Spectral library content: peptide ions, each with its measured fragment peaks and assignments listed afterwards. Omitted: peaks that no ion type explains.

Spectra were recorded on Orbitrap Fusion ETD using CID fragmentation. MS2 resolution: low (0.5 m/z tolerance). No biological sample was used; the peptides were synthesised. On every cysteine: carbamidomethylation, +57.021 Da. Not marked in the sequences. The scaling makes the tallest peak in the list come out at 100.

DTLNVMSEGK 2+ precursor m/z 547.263
189.0	8	a2
199.0	5	b2-H2O
204.1	15	y2
217.0	20	b2
312.1	36	b3-H2O
315.2	11	y3-H2O
330.0	13	b3
333.1	14	y3
420.1	63	y4
421.0	6	y4 isotope
426.2	4	b4-H2O
427.2	7	b4-NH3
439.2	33	y8^2
444.1	27	b4
445.1	6	b4 isotope
489.8	7	y9^2
525.2	25	b5-H2O
526.2	37	b5-NH3
527.2	5	b5-NH3 isotope
533.2	8	y5-H2O
538.1	100	precursor-H2O^2
646.3	15	a6
650.3	48	y6
651.2	8	y6 isotope
656.2	9	b6-H2O
657.2	9	b6-NH3
674.3	31	b6
675.2	5	b6 isotope
761.2	11	b7
764.3	98	y7
765.3	22	y7 isotope
860.4	5	y8-NH3
872.3	6	b8-H2O
877.3	62	y8
878.3	15	y8 isotope
890.3	10	b8
Reliability: 0.99

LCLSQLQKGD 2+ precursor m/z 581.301
274.0	45	b2
319.1	43	y3
370.1	7	b3-NH3
387.1	25	b3
429.2	6	y4-H2O
430.1	9	y4-NH3
447.2	21	y4
474.3	10	b4
486.2	11	b8^2
514.7	31	b9^2
524.8	20	y9^2
560.2	31	y5
561.3	8	y5 isotope
572.0	89	precursor-H2O^2
602.2	20	b5
671.3	9	y6-NH3
688.2	19	y6
689.3	9	y6 isotope
698.3	8	b6-NH3
715.3	22	b6
775.3	69	y7
776.3	18	y7 isotope
825.4	7	b7-H2O
826.3	15	b7-NH3
843.3	54	b7
844.3	14	b7 isotope
871.4	8	y8-NH3
888.4	100	y8
889.3	23	y8 isotope
971.5	9	b8
Reliability: 0.99

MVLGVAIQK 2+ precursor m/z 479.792
203.1	31	a2
231.0	33	b2
344.1	12	b3
364.7	8	y7^2
388.2	4	y3
401.1	5	b4
402.0	2	b4 isotope
459.2	16	y4
460.3	5	y4 isotope
470.4	11	precursor-H2O^2
500.2	8	b5
558.3	6	y5
571.3	3	b6
615.3	30	y6
616.3	6	y6 isotope
684.3	4	b7
728.4	100	y7
729.4	25	y7 isotope
812.4	5	b8
813.4	3	b8 isotope
827.4	4	y8
828.4	2	y8 isotope
Reliability: 0.99